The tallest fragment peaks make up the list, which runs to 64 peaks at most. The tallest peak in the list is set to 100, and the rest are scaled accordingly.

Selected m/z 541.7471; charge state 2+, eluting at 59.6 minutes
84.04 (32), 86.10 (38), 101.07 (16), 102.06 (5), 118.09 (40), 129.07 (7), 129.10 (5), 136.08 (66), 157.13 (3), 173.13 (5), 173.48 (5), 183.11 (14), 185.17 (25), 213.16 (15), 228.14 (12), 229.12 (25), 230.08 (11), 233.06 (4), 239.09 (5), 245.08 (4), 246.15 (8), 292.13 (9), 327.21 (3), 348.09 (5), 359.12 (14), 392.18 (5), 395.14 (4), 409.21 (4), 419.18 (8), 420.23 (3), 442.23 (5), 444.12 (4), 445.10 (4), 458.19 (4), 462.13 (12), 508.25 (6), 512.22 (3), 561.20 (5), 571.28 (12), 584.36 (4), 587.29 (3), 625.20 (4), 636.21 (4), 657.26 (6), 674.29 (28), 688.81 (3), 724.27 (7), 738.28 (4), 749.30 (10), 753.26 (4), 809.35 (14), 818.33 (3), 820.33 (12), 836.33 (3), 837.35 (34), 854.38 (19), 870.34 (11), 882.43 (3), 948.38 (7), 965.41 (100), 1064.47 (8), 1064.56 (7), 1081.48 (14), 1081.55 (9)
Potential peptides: {"VINDECYQV": "99%"}
Modifications: none
Chemical formula: C46H71N11O17S
Error: +4.3 ppm
Backbone bonds with an ion: 7 of 8
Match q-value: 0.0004
Protein: Sister chromatid cohesion protein PDS5 homolog A (PDS5A, Q29RF7)
Precursor neutral mass: 1081.480 Da
Explained peaks:
118.09,y1
246.15,y2
409.21,y3
512.22,y4
870.34,y7
213.16,b2
327.21,b3
442.23,b4
571.28,b5
674.29,b6
837.35,b7
965.41,b8
228.14,y2-18
229.12,y2-17
392.18,y3-17
738.28,y6-18
657.26,b6-17
820.33,b7-17
948.38,b8-17
185.17,a2
809.35,a7
230.08,int. ND
233.06,int. EC
245.08,int. DE
292.13,int. YQ
348.09,int. DEC
359.12,int. NDE
395.14,int. CYQ
462.13,int. NDEC
84.04,imm. E-18
86.10,imm. L/I
101.07,imm. Q
102.06,imm. E
136.08,imm. Y

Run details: The specimen is from Homo sapiens. Recorded for this sample: run type: fraction series; strain: SK-N-MC expressing HLA-A*02:01; material: cells; health: Ewing sarcoma; treatment: untreated; extract: HLA class I peptides (bb7.2 immunoprecipitation); fraction: 6. Digestion protocol: none (no protease). Instrument | Orbitrap Fusion.